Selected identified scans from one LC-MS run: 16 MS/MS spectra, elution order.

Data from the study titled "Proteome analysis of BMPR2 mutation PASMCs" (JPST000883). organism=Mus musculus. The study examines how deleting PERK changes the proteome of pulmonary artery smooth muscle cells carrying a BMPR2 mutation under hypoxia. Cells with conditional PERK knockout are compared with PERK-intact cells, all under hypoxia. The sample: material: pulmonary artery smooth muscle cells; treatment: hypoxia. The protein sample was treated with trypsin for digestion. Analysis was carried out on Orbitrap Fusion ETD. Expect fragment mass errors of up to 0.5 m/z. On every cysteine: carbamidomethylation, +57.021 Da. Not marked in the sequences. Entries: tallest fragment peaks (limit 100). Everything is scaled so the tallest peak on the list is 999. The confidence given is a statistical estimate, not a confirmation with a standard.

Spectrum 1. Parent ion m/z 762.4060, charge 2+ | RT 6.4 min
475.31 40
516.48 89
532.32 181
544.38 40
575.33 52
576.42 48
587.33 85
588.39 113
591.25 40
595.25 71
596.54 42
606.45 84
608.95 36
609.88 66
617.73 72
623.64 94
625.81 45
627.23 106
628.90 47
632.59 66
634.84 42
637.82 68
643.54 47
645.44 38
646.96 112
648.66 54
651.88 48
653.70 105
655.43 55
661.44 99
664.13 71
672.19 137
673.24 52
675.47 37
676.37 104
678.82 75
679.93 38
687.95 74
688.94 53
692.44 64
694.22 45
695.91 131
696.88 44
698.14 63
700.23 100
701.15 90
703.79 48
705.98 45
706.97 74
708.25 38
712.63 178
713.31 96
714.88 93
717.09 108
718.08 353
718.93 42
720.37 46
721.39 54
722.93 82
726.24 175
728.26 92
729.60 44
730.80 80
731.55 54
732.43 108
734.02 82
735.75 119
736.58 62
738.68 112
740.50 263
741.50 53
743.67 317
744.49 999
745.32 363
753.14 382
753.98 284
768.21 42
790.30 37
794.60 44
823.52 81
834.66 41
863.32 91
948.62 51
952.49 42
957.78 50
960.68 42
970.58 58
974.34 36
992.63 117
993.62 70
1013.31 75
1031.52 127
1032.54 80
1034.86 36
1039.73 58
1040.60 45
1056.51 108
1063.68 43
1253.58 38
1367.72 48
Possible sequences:
* LTHVQRQEAAQSR: secure
Peak identities:
mz,ion
532.32,y(5)
661.44,y(6)
992.63,b(8)
1063.68,b(9)
1056.51,y(9)-NH3
753.14,prec-H2O^2
993.62,b(8) iso1

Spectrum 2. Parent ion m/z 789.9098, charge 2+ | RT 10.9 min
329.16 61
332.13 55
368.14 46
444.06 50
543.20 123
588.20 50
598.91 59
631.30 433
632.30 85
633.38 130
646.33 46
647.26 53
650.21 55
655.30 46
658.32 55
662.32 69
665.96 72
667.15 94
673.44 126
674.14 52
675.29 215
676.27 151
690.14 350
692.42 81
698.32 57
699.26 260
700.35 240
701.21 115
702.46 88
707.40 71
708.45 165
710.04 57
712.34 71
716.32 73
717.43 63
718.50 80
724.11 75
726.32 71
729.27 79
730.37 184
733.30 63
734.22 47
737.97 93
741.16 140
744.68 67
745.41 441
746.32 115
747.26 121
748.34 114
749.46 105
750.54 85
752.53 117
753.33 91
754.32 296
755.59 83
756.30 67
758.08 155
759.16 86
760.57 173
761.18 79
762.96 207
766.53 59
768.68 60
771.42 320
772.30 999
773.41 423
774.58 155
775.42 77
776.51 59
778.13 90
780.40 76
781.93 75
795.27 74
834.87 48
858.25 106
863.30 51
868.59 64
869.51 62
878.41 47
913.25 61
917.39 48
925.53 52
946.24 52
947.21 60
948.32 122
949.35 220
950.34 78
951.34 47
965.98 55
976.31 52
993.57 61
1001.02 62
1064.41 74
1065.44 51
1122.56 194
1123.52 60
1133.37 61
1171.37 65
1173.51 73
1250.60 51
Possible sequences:
* AEKKGDEYVINGQK: secure
Peak identities:
mz,ion
332.13,y(3)
658.32,y(6)
1122.56,y(10)
1250.60,y(11)
690.14,y(12)^2
754.32,y(13)^2
329.16,b(3)
745.41,y(13)-H2O^2
1123.52,y(10) iso1

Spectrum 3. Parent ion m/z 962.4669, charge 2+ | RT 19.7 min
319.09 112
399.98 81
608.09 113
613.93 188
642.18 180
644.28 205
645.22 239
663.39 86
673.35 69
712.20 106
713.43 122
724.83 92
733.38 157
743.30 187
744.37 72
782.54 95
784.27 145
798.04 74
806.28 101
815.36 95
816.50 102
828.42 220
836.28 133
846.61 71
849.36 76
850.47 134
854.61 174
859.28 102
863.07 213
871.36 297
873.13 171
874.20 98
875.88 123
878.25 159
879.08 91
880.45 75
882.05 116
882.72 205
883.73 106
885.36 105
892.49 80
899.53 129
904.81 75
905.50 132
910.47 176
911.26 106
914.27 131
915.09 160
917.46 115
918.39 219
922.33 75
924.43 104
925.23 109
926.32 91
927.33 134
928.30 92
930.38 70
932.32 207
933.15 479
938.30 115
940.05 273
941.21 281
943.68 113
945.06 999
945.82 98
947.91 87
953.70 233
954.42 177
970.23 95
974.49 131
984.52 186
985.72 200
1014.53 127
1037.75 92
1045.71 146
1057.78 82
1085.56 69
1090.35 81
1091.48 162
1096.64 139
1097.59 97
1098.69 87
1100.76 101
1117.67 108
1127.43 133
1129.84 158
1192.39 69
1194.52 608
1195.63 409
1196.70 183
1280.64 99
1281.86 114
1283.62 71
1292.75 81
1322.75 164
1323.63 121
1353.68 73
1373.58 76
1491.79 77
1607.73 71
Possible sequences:
* AQSGNGSQPLLQTAHDSGR: secure
Peak identities:
mz,ion
319.09,y(3)
642.18,y(6)
743.30,y(7)
871.36,y(8)
984.52,y(9)
1194.52,y(11)
1322.75,y(12)
863.07,y(17)^2
1353.68,b(14)
712.20,b(8)-H2O
922.33,b(10)-H2O
953.70,prec-H2O^2
744.37,y(7) iso1
1195.63,y(11) iso1
1323.63,y(12) iso1

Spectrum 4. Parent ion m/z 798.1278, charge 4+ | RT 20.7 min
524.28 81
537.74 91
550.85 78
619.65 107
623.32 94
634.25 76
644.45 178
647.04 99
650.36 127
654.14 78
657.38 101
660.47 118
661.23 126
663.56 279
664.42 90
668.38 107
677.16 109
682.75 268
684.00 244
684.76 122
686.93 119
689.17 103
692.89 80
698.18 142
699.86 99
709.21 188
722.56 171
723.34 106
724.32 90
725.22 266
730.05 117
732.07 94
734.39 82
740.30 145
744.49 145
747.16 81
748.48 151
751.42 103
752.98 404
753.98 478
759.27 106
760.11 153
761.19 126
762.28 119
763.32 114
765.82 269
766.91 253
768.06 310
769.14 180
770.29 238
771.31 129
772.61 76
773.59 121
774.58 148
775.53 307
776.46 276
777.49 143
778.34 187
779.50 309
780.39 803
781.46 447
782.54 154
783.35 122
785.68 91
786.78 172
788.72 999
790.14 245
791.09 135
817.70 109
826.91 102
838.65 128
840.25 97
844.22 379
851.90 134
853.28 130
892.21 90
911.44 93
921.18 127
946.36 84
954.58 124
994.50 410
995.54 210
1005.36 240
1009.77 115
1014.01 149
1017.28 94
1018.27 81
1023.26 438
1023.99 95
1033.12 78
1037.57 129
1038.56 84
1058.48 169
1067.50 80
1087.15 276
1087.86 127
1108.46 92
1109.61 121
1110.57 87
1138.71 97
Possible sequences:
* APCVSESQSAGAGPANAATQGKEGPYSEPSKR: probable
Peak identities:
mz,ion
994.50,y(19)^2
1023.26,y(20)^2
1058.48,y(21)^2
1087.15,y(22)^2

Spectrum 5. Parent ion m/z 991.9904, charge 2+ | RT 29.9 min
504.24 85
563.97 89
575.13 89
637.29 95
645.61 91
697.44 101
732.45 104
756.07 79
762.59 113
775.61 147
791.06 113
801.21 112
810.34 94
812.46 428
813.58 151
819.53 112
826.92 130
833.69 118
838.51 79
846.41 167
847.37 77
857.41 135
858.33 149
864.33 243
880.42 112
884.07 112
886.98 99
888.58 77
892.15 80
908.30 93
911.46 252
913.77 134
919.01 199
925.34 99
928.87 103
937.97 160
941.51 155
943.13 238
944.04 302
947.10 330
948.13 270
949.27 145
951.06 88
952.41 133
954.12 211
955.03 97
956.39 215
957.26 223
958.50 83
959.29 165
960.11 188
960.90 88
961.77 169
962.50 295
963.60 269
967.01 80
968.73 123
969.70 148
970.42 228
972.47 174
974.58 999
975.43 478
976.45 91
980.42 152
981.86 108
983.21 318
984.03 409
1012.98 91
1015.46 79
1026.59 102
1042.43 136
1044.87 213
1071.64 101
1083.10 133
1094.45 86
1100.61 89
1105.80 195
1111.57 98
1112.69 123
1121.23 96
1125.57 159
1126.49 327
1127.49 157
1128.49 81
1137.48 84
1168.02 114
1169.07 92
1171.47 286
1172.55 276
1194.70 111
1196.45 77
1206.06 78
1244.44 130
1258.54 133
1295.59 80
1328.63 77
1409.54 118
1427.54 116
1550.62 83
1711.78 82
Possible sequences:
* RGLCSGPGAGEESPAATLPR: probable
Peak identities:
mz,ion
812.46,y(8)
941.51,y(9)
1042.43,b(11)
1171.47,b(12)
1258.54,b(13)
1711.78,b(18)
838.51,b(9)-H2O
1409.54,y(15) or b(15)-NH3
983.21,prec-H2O^2
813.58,y(8) iso1

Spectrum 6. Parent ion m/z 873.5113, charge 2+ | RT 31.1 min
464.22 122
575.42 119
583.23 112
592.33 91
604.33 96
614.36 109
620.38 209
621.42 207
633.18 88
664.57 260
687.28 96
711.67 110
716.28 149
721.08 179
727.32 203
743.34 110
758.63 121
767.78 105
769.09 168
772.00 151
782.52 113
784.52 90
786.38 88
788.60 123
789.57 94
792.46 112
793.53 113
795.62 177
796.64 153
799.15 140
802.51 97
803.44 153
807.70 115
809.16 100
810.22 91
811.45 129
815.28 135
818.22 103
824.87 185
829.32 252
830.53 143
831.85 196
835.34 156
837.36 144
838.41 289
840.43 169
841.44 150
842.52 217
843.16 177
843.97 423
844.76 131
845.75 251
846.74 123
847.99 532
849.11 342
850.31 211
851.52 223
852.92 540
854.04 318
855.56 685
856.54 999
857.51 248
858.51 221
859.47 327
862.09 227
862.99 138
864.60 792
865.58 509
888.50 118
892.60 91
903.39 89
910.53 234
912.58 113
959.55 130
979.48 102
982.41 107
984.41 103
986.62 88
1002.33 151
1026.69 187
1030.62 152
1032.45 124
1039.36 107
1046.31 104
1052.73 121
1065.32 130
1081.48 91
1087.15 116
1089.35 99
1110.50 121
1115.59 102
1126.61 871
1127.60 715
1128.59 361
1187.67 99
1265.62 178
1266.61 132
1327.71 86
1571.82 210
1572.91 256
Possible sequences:
* VGGHLRPGIVQSGSIIR: probable
Peak identities:
mz,ion
859.47,y(8)
1126.61,y(11)
795.62,y(15)^2
464.22,b(5)
620.38,b(6)
986.62,b(10)
1571.82,b(16)
614.36,y(6)-H2O
1327.71,b(14)-H2O
592.33,a(6)
864.60,prec-H2O^2
1127.60,y(11) iso1

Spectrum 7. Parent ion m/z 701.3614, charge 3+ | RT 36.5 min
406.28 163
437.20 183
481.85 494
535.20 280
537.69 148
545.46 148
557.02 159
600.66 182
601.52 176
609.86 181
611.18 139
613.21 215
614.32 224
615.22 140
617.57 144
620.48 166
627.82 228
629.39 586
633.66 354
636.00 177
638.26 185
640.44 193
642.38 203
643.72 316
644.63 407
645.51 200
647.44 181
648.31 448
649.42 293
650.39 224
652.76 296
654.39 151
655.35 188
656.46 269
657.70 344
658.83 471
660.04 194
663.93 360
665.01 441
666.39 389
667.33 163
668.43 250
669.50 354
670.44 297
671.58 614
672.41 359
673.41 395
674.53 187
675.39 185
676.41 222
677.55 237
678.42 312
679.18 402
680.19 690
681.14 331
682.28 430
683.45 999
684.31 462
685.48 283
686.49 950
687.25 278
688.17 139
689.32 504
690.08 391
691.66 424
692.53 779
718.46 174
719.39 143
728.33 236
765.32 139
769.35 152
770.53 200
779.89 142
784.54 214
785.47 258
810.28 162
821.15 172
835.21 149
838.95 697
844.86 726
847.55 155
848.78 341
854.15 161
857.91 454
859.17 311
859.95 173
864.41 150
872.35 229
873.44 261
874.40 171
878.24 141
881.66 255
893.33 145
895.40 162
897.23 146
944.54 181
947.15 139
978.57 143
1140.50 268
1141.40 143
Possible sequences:
* VSLRAPQEFTTSHLESGSR: probable
Peak identities:
mz,ion
406.28,y(4)
535.20,y(5)
648.31,y(6)
785.47,y(7)
872.35,y(8)
537.69,y(10)^2
784.54,b(14)^2
848.78,b(15)^2

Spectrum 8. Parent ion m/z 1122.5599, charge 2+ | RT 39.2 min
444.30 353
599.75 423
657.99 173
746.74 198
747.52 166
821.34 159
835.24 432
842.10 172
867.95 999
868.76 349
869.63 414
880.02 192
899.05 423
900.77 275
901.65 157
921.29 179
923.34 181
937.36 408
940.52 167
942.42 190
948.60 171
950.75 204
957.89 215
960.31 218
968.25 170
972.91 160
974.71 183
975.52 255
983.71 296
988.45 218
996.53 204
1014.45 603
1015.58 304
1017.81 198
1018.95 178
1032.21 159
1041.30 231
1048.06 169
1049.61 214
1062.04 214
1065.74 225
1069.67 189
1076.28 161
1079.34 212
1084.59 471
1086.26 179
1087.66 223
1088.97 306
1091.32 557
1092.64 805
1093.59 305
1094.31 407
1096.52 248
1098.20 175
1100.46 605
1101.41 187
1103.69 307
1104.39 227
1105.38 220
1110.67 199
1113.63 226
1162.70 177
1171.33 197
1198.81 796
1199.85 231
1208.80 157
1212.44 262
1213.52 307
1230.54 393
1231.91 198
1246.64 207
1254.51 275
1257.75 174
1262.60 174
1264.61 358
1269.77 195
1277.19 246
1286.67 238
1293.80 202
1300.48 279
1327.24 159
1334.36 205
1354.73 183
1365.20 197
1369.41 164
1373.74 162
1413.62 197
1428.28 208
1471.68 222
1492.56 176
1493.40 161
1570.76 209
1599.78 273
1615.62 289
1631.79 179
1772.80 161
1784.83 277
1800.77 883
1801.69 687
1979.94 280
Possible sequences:
* TVEYHRLDQNVNEAMPSLK: probable
Peak identities:
mz,ion
444.30,y(4)
988.45,y(9)
1230.54,y(11)
957.89,y(16)^2
1014.45,b(8)
1800.77,b(15)
1049.61,b(18)^2
1213.52,y(11)-NH3
996.53,b(8)-H2O
1570.76,a(13)
1772.80,a(15)
1113.63,prec-H2O^2
1015.58,b(8) iso1
1801.69,b(15) iso1

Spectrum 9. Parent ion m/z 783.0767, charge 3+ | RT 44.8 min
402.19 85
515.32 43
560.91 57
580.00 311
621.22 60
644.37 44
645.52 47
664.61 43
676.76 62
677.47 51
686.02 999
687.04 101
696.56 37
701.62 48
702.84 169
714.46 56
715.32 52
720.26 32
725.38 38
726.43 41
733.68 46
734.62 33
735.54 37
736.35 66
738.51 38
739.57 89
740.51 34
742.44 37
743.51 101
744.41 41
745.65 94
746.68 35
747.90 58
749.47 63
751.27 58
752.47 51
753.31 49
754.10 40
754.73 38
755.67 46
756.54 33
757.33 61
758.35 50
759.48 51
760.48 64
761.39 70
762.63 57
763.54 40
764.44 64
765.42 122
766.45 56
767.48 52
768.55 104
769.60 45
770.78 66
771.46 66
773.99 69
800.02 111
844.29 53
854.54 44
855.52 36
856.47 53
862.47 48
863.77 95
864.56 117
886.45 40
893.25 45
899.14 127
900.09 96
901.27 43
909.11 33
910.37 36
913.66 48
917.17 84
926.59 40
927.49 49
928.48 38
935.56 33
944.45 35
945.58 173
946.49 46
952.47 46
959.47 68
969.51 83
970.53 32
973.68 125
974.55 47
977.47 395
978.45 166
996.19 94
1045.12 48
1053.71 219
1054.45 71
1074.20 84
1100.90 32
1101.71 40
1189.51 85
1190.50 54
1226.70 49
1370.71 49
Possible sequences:
* LQDTYKLDPDTISRGELPGTK: secure
Peak identities:
mz,ion
402.19,y(4)
515.32,y(5)
644.37,y(6)
944.45,y(9)
580.00,y(11)^2
1370.71,y(13)
686.02,y(13)^2
743.51,y(14)^2
800.02,y(15)^2
863.77,y(16)^2
945.58,y(17)^2
996.19,y(18)^2
1053.71,y(19)^2
621.22,b(5)
749.47,b(6)
862.47,b(7)
977.47,b(8)
1189.51,b(10)
917.17,b(16)^2
973.68,b(17)^2
702.84,y(19)^3 or b(12)^2
745.65,y(20)^3 or b(13)^2
978.45,b(8) iso1
1190.50,b(10) iso1

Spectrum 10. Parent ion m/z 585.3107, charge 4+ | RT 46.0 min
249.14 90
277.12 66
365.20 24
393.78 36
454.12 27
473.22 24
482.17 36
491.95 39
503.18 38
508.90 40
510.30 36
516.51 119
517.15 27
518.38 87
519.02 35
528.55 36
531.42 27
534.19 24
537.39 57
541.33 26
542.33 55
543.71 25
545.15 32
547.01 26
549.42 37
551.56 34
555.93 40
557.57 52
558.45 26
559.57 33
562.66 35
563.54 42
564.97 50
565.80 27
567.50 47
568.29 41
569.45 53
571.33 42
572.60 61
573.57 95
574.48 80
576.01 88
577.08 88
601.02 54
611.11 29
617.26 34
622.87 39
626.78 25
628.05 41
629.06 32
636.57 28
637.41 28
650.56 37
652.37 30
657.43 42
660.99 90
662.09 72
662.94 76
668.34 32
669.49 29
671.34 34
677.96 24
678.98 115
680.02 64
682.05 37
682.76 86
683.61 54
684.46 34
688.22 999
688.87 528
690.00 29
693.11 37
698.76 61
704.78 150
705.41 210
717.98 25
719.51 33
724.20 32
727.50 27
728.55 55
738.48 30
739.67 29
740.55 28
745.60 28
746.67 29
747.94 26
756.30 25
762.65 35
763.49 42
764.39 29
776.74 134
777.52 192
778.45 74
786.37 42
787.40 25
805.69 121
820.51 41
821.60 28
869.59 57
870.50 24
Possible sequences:
* YIPVQQGPVGVNVTYGGDHIPK: probable
Peak identities:
mz,ion
678.98,y(13)^2
776.74,y(15)^2
518.38,y(15)^3
805.69,y(16)^2
688.22,y(20)^3
277.12,b(2)
473.22,b(4)
786.37,b(7)
705.41,y(7)-H2O
249.14,a(2)
787.40,b(7) iso1

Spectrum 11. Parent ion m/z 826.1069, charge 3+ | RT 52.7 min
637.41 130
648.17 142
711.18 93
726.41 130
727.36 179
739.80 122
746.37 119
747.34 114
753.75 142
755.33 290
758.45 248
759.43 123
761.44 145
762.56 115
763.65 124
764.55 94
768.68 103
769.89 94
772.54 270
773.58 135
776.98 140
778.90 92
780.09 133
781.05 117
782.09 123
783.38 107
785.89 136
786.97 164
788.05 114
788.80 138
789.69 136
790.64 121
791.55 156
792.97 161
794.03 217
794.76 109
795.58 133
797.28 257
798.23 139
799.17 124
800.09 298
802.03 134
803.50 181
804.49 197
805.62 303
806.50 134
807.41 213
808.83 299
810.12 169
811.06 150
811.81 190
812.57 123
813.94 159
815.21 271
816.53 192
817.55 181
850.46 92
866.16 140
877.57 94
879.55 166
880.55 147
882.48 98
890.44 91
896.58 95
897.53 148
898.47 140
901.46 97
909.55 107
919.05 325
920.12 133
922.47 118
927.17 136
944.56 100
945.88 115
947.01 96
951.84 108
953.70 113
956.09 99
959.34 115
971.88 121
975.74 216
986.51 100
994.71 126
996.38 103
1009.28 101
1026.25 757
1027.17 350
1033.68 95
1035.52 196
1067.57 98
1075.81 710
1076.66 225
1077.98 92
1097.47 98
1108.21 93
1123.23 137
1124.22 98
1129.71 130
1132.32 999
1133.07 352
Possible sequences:
* NVLVTLYERDEGNNLLTEKQK: secure
Peak identities:
mz,ion
746.37,y(6)
919.05,y(15)^2
975.74,y(16)^2
1026.25,y(17)^2
1075.81,y(18)^2
1132.32,y(19)^2
803.50,b(7)

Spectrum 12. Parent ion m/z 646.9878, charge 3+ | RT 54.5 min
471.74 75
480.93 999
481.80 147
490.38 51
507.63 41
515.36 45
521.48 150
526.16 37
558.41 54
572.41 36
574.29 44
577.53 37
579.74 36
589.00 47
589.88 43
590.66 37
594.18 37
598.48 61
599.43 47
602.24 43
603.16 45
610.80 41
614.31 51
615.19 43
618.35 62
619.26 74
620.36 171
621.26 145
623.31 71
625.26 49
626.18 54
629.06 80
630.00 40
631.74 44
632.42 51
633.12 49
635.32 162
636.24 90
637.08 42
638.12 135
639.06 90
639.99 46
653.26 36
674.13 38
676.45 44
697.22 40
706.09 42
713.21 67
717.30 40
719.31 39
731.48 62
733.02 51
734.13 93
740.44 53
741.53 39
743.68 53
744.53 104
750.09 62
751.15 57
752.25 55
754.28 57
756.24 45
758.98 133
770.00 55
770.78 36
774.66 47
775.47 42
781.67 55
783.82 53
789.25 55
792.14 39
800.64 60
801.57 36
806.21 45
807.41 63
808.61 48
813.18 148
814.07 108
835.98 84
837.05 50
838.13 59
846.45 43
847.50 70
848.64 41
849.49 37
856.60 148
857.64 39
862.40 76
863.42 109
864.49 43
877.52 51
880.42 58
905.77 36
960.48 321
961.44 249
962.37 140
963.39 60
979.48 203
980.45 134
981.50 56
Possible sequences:
* NIYWTDSVPGSVSVADTK: secure
Peak identities:
mz,ion
620.36,y(6)
863.42,y(9)
960.48,y(10)
480.93,y(10)^2
856.60,y(16)^2
880.42,b(7)
979.48,b(8)
521.48,y(11)-H2O^2
744.53,b(14)-H2O^2
864.49,y(9) iso1
980.45,b(8) iso1

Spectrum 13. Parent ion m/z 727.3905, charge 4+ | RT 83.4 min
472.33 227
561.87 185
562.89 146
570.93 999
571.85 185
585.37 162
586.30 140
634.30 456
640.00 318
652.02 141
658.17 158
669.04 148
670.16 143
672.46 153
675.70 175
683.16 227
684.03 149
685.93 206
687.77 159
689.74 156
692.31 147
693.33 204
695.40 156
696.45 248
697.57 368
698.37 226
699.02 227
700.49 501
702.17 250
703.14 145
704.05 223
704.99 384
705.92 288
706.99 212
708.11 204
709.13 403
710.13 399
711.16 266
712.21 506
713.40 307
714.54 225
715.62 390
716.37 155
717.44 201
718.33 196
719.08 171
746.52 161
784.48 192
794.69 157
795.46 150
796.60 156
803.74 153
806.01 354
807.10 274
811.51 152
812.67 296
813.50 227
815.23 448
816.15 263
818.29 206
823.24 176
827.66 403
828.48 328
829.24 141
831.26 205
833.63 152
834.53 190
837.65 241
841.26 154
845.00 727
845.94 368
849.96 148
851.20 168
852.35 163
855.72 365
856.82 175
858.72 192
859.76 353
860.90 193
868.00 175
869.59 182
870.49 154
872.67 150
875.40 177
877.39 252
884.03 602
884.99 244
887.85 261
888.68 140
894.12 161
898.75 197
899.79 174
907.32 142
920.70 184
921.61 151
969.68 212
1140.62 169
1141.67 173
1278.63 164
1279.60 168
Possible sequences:
* YFLDNLDKLGVPDYIPSQQDILLAR: probable
Peak identities:
mz,ion
472.33,y(4)
585.37,y(5)
700.49,y(6)
1140.62,y(10)
570.93,y(10)^2
709.13,y(12)^2
815.23,y(14)^2
1278.63,b(11)
640.00,b(11)^2
827.66,b(14)^2
884.03,b(15)^2

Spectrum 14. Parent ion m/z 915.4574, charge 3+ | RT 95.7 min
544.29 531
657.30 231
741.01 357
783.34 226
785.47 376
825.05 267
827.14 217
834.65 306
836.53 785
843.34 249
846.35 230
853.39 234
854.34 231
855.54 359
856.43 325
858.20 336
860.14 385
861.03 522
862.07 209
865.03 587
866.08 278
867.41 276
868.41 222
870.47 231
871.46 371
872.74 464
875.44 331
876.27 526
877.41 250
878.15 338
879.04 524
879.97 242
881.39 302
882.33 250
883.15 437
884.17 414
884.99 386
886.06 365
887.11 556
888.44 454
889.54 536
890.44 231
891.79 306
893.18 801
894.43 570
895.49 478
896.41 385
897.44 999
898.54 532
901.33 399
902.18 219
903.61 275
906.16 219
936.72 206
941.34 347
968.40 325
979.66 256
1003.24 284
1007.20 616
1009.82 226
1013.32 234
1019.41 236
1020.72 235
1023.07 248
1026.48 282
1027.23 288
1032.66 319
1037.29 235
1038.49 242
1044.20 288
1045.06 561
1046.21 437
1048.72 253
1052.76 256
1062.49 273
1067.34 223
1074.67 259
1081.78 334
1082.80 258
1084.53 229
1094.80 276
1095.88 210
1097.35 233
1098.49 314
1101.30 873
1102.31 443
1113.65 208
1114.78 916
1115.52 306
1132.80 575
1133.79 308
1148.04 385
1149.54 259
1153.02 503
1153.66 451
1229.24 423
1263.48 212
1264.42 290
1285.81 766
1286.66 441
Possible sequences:
* YMWPDPSGTLDPTWALQQLQQLR: probable
Peak identities:
mz,ion
544.29,y(4)
657.30,y(5)
785.47,y(6)
855.54,y(14)^2
906.16,y(15)^2
1132.80,y(20)^2
1263.48,b(11)
860.14,b(15)^2
1101.30,b(19)^2
1229.24,b(21)^2
1285.81,b(22)^2
1026.48,y(8) or y(18)^2

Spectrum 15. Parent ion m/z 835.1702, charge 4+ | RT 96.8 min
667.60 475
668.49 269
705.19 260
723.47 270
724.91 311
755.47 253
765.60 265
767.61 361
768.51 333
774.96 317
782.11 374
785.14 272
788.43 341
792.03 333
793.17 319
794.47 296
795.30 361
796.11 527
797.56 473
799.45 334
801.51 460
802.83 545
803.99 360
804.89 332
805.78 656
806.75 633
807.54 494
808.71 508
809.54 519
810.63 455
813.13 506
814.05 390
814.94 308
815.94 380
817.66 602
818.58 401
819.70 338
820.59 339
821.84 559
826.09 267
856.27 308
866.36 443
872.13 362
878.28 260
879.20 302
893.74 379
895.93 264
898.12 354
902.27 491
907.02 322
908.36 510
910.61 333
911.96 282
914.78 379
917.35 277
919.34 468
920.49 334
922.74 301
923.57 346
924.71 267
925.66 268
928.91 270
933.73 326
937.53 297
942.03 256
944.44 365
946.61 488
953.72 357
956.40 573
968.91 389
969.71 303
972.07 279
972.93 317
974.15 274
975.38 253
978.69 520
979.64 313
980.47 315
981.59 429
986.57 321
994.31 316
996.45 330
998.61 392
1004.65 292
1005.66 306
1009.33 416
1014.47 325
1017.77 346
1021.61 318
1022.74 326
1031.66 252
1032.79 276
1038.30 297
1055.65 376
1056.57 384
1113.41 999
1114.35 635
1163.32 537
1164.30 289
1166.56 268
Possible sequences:
* EGALDLSGLSAVDTSQLFSIPKDFWEQEVR: probable
Peak identities:
mz,ion
1055.65,y(17)^2
1014.47,b(11)
946.61,b(19)^2
937.53,b(19)-H2O^2

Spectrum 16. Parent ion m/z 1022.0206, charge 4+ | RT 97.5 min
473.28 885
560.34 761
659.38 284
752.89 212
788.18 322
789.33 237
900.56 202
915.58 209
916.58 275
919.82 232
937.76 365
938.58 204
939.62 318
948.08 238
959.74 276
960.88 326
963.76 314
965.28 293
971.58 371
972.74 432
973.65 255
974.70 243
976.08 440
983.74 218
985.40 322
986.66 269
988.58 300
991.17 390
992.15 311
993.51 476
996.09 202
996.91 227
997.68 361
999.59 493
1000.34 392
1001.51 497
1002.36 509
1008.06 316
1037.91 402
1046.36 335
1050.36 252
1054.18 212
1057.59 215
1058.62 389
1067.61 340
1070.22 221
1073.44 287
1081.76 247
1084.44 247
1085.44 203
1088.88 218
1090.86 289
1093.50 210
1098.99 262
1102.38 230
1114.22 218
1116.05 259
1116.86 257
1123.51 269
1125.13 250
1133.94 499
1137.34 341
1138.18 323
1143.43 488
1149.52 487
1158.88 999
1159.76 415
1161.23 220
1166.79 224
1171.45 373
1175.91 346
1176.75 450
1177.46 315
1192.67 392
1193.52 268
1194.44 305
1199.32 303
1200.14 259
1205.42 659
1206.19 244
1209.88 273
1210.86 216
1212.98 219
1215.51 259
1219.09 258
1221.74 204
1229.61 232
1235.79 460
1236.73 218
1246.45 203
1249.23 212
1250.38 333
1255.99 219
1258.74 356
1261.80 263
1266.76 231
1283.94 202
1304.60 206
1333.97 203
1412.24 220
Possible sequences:
* ISLISSKLESTENTLQEATSSISLMTQFEQEVSGLQR: probable
Peak identities:
mz,ion
473.28,y(4)
560.34,y(5)
659.38,y(6)
916.58,y(8)
1192.67,y(10)
1171.45,y(21)^2
971.58,b(9)
1058.62,b(10)
1193.52,y(10) iso1